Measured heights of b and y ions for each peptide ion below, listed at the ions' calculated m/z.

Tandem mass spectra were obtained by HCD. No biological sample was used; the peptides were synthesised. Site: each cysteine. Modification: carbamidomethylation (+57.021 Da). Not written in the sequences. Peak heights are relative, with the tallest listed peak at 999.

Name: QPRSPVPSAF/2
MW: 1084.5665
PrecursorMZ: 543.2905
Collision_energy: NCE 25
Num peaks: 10
166.086 280 y1
237.123 160 y2
324.155 20 y3
381.716 40 b7++
421.208 999 y4
425.233 40 b8++
460.751 180 b9++
665.373 799 b6
849.458 120 b8
920.495 160 b9

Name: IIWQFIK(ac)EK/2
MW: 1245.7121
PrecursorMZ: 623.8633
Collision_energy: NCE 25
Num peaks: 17
147.113 30 y1
227.175 350 b2
276.155 40 y2
413.255 70 b3
446.261 140 y3
510.779 899 y7++
541.313 50 b4
559.345 150 y4
567.321 70 y8++
688.382 60 b5
706.413 410 y5
801.466 30 b6
834.472 300 y6
971.571 20 b7
1020.551 999 y7
1100.614 10 b8
1133.635 60 y8

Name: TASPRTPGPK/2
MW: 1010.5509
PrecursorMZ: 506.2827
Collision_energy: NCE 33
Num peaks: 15
147.113 170 y1
173.092 739 b2
244.166 360 y2
260.124 130 b3
376.724 320 y7++
398.240 200 y4
420.240 869 y8++
455.759 250 y9++
614.326 190 b6
655.389 80 y6
711.378 140 b7
752.441 819 y7
768.400 729 b8
839.473 999 y8
910.510 220 y9

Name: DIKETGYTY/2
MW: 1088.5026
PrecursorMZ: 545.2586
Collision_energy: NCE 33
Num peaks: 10
182.081 999 y1
229.118 50 b2
283.129 420 y2
454.722 20 b8++
486.256 80 b4
587.304 50 b5
644.325 140 b6
807.388 110 b7
861.399 180 y7
908.436 60 b8

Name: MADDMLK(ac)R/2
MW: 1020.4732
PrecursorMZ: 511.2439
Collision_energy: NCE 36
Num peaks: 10
175.119 330 y1
203.085 230 b2
318.112 70 b3
345.224 180 y2
433.139 80 b4
458.309 270 y3
589.349 609 y4
704.376 599 y5
819.403 999 y6
890.440 849 y7